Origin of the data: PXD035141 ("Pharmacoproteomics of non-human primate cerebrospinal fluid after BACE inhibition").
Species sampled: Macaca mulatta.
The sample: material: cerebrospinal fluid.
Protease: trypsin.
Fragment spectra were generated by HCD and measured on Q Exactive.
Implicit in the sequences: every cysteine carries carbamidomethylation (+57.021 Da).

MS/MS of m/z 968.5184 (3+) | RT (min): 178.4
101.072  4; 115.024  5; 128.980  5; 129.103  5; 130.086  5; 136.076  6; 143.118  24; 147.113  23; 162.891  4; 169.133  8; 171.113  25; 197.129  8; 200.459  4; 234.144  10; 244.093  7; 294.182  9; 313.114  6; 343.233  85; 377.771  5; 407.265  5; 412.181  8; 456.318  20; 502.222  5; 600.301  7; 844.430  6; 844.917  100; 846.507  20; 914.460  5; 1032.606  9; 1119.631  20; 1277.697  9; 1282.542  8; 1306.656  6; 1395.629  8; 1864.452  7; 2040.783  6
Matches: {"AVDQSVLLM(ox)KPDAELSASSVYNLLPVK": "strong, 90%"}
Modified residues: oxidation on M9
Molecular formula: C129H215N31O42S
Calculated monoisotopic mass: 2902.5362 Da
Precursor error: -1.0 ppm
Cleavages seen: 9 of 26
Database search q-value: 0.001
Neutral mass: 2902.533 Da
Residues whose order the peaks leave open: A1-V2, D3-V6, L7-L15, S16-A17, S19-V20, Y21-L23, P25-V26
Ion assignments:
101.072: Imm-Q
129.103: y1-H2O
130.086: y1-NH3
136.076: Imm-Y
143.118: a2
147.113: y1
169.133: internal PV-CO
171.113: b2
197.129: internal PV
244.093: internal DQ
343.233: y3
456.318: y4
600.301: b6
846.507: y7
1032.606: y9
1119.631: y10
1277.697: y12